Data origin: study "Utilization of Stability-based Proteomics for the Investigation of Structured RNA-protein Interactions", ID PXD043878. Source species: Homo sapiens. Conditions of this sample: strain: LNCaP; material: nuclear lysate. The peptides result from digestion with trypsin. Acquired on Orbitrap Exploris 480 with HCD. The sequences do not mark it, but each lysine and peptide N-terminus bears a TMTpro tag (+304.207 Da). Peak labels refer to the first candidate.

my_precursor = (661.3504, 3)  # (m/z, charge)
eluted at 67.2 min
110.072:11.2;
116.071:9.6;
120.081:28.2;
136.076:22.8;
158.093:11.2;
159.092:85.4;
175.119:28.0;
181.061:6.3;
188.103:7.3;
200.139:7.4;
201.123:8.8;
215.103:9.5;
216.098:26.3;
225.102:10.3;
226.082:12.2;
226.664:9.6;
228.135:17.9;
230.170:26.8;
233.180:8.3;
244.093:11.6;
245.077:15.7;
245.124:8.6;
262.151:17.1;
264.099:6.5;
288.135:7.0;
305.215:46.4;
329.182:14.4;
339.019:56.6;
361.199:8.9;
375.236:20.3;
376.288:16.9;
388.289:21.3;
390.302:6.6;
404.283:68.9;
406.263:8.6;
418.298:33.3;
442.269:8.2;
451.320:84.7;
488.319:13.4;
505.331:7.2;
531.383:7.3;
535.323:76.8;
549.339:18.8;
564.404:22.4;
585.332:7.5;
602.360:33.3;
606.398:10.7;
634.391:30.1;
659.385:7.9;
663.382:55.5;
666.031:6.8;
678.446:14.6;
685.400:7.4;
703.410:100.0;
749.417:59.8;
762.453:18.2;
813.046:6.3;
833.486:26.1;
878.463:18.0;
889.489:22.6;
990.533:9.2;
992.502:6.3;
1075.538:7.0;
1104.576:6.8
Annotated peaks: 175.119 (y_1); 262.151 (y_2); 375.236 (y_3); 488.319 (y_4); 602.360 (y_5); 703.410 (y_6); 889.489 (y_7); 990.533 (y_8); 1104.576 (y_9); 404.283 (b_1); 535.323 (b_2); 634.391 (b_3); 749.417 (b_4); 878.463 (b_5); 992.502 (b_6); 158.093 (y_1-NH3); 245.124 (y_2-NH3); 585.332 (y_5-NH3); 685.400 (y_6-H2O); 1075.538 (b_7-H2O); 376.288 (a_1); 606.398 (a_3); 188.103 (int(NT-CO)); 200.139 (int(NL-CO)); 201.123 (int(LS)); 215.103 (int(VD)); 216.098 (int(NT)); 226.082 (int(EN-H2O)); 228.135 (int(NL)); 244.093 (int(EN)); 245.077 (int(DE)); 288.135 (int(TW)); 329.182 (int(TNL)); 442.269 (int(TNLL)); 159.092 (imm. W); 305.215 (intact tag)
Peptide: VMVDENTWTNLLSR [high]
Modified residues: only the fixed ones
Formula: C80[13C]7H141N21[15N]2O27S
Calculated mass: 1981.0264 Da
Error: +1.5 ppm
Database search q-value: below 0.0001
Source protein: Centrosomal protein of 44 kDa (CEP44, Q9C0F1)
Protein positions: 269-282
Neutral mass: 1981.029 Da
Order not shown by the fragments: none